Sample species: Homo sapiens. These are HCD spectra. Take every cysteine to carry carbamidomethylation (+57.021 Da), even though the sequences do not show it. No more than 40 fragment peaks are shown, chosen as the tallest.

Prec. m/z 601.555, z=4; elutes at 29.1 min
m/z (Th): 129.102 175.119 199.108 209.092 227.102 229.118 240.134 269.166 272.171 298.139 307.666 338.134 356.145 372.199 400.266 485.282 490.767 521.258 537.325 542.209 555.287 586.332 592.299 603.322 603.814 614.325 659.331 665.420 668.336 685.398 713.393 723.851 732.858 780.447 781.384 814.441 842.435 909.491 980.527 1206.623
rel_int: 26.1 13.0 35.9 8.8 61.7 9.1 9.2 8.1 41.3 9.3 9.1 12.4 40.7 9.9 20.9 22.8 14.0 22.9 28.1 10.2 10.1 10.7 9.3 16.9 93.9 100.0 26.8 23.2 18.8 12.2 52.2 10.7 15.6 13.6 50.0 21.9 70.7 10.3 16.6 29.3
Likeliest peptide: SRQLEVEPEEPEAEN(deam)KHKPR (confidence 0.99)
Mods: deamidation on N15; Formula: C101H163N31O37; Backbone bonds with an ion: 17 of 19; Order not fixed by the main ion series: S1-Q3
Fragment annotation:
175.119 → y1
199.108 → int EP-28
209.092 → int EP-18
227.102 → int EP
229.118 → int EV
269.166 → y4^2+
272.171 → y2
298.139 → int PEA
307.666 → b5^2+
338.134 → int EPE-18
356.145 → int EPE
372.199 → b3
400.266 → y3
485.282 → b4
490.767 → y8^2+
521.258 → y13^3+
537.325 → y4
542.209 → int PEAEN(deam)
555.287 → y9^2+
586.332 → a5
603.814 → y10^2+
614.325 → b5
659.331 → y11-18^2+
665.420 → y5
668.336 → y11^2+
685.398 → a6
713.393 → b6
723.851 → y12-18^2+
732.858 → y12^2+
780.447 → y6
781.384 → y13^2+
814.441 → a7
842.435 → b7
909.491 → y7
980.527 → y8
1206.623 → y10